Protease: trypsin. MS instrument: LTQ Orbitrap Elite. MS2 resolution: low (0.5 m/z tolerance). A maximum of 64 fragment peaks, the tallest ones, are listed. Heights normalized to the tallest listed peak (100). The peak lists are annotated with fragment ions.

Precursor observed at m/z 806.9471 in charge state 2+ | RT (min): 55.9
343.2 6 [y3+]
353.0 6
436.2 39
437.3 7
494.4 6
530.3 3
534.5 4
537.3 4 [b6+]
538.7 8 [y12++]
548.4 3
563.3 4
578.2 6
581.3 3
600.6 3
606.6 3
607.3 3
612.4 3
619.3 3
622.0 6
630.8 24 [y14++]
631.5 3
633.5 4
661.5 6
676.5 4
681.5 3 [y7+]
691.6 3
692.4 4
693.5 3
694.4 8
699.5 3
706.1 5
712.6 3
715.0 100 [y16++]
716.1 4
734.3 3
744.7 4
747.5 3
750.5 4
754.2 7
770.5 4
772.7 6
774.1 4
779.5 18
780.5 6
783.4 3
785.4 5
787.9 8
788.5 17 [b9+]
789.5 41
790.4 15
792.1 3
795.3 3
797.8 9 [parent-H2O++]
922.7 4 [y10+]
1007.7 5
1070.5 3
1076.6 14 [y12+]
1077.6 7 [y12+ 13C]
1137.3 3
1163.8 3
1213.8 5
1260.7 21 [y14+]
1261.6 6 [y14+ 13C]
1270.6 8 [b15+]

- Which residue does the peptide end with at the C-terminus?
  That is arginine (R).

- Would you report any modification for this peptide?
  Negative.

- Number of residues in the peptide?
  Its length is 18 residues.

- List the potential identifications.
  LAPAPSPGPGSPAAVPAR
Estimated probability: 99%
Next best: none